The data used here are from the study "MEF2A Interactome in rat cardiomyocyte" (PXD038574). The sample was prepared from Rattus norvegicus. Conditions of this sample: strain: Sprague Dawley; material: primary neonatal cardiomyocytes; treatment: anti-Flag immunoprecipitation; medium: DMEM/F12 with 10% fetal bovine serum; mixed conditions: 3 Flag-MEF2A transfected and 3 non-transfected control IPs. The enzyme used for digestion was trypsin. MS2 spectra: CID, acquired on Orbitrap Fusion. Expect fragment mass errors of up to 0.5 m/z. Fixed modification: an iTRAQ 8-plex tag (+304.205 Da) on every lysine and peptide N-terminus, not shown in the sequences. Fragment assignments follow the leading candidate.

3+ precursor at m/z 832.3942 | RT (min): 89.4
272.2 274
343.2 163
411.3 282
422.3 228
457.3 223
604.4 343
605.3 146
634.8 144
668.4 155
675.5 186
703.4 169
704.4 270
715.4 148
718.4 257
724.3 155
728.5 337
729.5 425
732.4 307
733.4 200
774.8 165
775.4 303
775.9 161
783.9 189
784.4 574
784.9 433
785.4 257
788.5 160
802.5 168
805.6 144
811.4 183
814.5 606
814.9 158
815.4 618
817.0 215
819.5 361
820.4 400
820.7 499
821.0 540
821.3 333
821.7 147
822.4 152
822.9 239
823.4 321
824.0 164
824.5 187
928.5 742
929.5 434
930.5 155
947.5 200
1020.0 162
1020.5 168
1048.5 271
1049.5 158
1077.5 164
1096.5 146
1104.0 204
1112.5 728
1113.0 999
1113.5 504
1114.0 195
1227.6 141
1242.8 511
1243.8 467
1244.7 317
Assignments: 272.2 = y2, 343.2 = y3, 457.3 = y4, 604.4 = y5, 605.3 = y5 isotope, 634.8 = y11 2+, 715.4 = y6-NH3 or b11-H2O 2+, 724.3 = b11 2+, 732.4 = y6, 774.8 = b12 2+, 784.4 = y14 2+, 802.5 = y7-NH3, 819.5 = y7, 928.5 = b6, 929.5 = b6 isotope, 947.5 = y8, 1020.0 = b16 2+, 1048.5 = y9, 1049.5 = y9 isotope, 1113.0 = b18 2+, 1227.6 = b9
Best candidate: SSFSNTPN(deam)SGYTQSQFNAPR [medium, 70%]; else SSFSN(deam)TPNSGYTQSQFNAPR [very low, 20%]
Protein match: Caprin-1 (Caprin1, Q5M9G3); Taxon: Rattus norvegicus; Neutral mass: 2494.161 Da